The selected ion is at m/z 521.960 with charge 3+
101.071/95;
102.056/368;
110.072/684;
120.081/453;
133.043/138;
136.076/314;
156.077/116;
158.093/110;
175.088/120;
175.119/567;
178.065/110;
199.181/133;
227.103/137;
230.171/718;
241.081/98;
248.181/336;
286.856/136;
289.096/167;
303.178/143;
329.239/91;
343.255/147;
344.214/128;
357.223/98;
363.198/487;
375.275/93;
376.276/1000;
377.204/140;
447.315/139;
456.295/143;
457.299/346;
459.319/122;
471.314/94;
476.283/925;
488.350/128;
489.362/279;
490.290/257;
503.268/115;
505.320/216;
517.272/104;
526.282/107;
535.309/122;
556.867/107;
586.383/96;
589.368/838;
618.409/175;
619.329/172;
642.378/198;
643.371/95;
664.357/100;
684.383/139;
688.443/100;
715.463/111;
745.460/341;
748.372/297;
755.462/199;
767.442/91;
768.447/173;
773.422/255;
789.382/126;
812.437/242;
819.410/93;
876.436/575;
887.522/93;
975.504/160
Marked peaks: 175.119 -> y1, 363.198 -> y3, 476.283 -> y4, 589.368 -> y5, 688.443 -> y6, 745.460 -> y7, 377.204 -> b1, 490.290 -> b2, 619.329 -> b3, 748.372 -> b4, 819.410 -> b5, 876.436 -> b6, 975.504 -> b7, 158.093 -> y1-17, 812.437 -> b6-64, 102.056 -> immonium E, 230.171 -> intact tag
Putative IDs:
1. (+229.16)-M(+15.99)IEEAGVIISTR: high
Monoisotopic mass: 1562.8541 Da; Intensity explained: 43%; Bond coverage: 10 of 11; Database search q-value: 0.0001; Species: Rattus norvegicus; Measured neutral mass: 1562.858 Da; Residues the ladder does not order: S10-T11

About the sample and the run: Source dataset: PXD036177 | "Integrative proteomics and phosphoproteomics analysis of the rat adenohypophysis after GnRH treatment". The sample originates from Rattus norvegicus. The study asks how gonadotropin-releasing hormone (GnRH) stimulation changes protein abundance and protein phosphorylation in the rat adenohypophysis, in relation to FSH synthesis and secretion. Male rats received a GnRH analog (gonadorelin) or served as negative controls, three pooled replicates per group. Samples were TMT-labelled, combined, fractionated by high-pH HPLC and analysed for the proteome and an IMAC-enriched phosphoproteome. The sample: material: adenohypophysis; multiplexed conditions: negative control and GnRH (gonadorelin) treated. The enzyme used for digestion was trypsin. Acquired on Q Exactive HF with HCD.